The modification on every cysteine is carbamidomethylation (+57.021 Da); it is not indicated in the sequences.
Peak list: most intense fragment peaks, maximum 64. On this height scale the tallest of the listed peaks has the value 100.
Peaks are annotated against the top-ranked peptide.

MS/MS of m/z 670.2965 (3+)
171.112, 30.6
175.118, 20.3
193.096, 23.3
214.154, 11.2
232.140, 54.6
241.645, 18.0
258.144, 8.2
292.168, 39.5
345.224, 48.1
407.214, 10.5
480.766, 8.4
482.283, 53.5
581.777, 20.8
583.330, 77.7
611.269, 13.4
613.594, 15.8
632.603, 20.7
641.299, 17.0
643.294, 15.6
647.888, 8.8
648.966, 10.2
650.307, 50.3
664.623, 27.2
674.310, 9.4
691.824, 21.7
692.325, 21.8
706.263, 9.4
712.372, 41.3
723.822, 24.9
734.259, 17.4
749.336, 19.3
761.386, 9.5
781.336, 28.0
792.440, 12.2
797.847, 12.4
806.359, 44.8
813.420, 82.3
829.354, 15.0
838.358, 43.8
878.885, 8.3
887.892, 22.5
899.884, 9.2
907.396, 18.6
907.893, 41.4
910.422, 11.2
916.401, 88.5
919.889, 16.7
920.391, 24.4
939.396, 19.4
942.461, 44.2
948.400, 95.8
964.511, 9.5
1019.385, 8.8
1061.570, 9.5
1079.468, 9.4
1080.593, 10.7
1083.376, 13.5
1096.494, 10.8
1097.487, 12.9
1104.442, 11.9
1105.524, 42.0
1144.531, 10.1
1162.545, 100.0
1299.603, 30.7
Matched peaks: y1 at 175.118; y2 at 232.140; y3 at 345.224; y4 at 482.283; y4^2+ at 241.645; y5 at 583.330; y5^2+ at 292.168; y6 at 712.372; y7 at 813.420; y7^2+ at 407.214; y8 at 942.461; y9 at 1105.524; y10 at 1162.545; y10^2+ at 581.777; y11 at 1299.603; y11^2+ at 650.307; y12^2+ at 723.822; y13^2+ at 781.336; y14^2+ at 838.358; y15^2+ at 919.889; y15^3+ at 613.594; y16^2+ at 948.400; y16^3+ at 632.603; b2 at 171.112; y10-H2O at 1144.531; y11-H2O^2+ at 641.299; y12-CH4SO^2+ at 691.824; y13-CH4SO^2+ at 749.336; y14-CH4SO^2+ at 806.359; y14-H2O^2+ at 829.354; y15-CH4SO^2+ at 887.892; y16-CH4SO^2+ at 916.401; y16-H2O^2+ at 939.396; p-CH4SO^3+ at 648.966; p-NH3^3+ at 664.623; y12-CH4SO^2+ 13C at 692.325; y15^2+ 13C at 920.391
Shortlist: {"LGYNDM[Oxidation]HGYETETHIGR": 0.99}
Elemental formula: C85H125N25O30S
Monoisotopic mass: 2007.8745 Da
Matched intensity: 80%
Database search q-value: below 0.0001
Source protein: Multicopper oxidase, type 3 (Fjoh_3078, A5FFC4)
Organism: Flavobacterium johnsoniae
Measured neutral mass: 2007.868 Da
Order not shown by the fragments: none

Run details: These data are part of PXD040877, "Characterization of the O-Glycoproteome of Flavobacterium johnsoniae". The sample comes from Flavobacterium johnsoniae UW101. The sample: strain: UW101; extract: SDS-PAGE gel bands, trypsin digest. The protease used was trypsin. Instrument | Orbitrap Fusion Lumos.